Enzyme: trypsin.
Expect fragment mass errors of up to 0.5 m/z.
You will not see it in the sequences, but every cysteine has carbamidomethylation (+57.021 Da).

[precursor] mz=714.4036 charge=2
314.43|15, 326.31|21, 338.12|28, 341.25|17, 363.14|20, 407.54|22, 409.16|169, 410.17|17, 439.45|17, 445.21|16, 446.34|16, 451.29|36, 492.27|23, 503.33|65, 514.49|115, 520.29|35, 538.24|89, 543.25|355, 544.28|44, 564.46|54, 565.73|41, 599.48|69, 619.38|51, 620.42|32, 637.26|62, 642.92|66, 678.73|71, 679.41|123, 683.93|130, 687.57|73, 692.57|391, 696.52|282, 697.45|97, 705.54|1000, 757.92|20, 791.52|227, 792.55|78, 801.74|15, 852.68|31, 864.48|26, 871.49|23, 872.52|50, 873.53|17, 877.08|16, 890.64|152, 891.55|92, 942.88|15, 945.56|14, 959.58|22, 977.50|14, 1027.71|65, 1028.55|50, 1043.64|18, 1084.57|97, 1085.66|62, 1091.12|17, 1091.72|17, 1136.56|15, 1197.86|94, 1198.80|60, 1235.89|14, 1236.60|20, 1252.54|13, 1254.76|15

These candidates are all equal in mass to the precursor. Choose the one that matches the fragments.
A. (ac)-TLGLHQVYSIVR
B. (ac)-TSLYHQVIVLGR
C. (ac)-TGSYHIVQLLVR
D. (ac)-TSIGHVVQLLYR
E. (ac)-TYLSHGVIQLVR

D, sequence (ac)-TSIGHVVQLLYR. b and y ions matched in the spectrum: 7 for A, 7 for B, 3 for C, 18 for D and 1 for E.

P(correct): 90%
Ion assignments:
326.31,b3-H2O
338.12,y2
451.29,y3
514.49,y8^2
520.29,b5-H2O
538.24,b5
543.25,y9^2
564.46,y4
599.48,y10^2
619.38,b6-H2O
637.26,b6
642.92,y11^2
692.57,y5
705.54,precursor-H2O^2
791.52,y6
792.55,y6 isotope
864.48,b8
872.52,y7-H2O
890.64,y7
891.55,y7 isotope
959.58,b9-H2O
1027.71,y8
1028.55,y8 isotope
1084.57,y9
1085.66,y9 isotope
1197.86,y10
1198.80,y10 isotope
1236.60,b11-NH3